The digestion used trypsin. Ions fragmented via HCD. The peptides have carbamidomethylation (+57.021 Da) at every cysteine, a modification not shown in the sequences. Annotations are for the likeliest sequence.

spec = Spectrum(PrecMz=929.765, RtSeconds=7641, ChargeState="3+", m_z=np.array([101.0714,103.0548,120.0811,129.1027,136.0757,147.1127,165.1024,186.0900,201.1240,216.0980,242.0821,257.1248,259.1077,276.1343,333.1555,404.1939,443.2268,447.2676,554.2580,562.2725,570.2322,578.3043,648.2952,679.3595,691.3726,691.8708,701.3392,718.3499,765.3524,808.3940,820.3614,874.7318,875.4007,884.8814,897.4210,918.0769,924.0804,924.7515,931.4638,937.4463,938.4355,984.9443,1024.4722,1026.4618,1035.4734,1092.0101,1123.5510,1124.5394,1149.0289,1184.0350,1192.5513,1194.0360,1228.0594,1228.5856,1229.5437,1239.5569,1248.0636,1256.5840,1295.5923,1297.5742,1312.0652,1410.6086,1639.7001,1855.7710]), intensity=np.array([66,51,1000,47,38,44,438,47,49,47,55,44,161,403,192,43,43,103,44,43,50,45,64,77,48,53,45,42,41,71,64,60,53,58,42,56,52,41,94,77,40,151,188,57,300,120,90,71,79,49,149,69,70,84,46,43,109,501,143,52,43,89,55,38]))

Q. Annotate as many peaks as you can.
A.
- imm. F, 120.0811
- y24++, 1256.5840
- b2+, 276.1343
- y19++, 1035.4734
- b3+, 333.1555
- y9+, 1024.4722
- b2-NH3+, 259.1077
- y18++, 984.9443
- y22++, 1192.5513
- y12+, 1295.5923
- y20++, 1092.0101
- y24-NH3++, 1248.0636
- y4+, 447.2676
- y10+, 1123.5510
- y13+, 1410.6086
- y21++, 1149.0289
- y8+, 937.4463
- y6+, 679.3595
- y7+, 808.3940
- y23++, 1228.0594
- imm. Q, 101.0714
- y15++, 820.3614
- y12++, 648.2952
- y16++, 884.8814
- y19-H2O++, 1026.4618
- y15+, 1639.7001
- prec-NH3+++, 924.0804
- y22-NH3++, 1184.0350
- internal LS, 201.1240
- internal GAS, 216.0980
- y1-H2O+, 129.1027
- y5+, 578.3043
- b7-NH3+, 701.3392
- internal QGA, 257.1248
- y1+, 147.1127
- b25-H2O++, 1312.0652
- b4+, 404.1939
- y10++, 562.2725
- b7+, 718.3499
- y17+, 1855.7710

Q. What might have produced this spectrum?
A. FQGASNLTLSETQN[+0.9840]GDVSEETMGSRK, 98%

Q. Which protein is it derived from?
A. ATP-dependent RNA helicase DDX18 (DDX18, Q9NVP1), residues 27 to 52.

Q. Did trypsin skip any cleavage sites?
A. Total missed: 1 (after R25).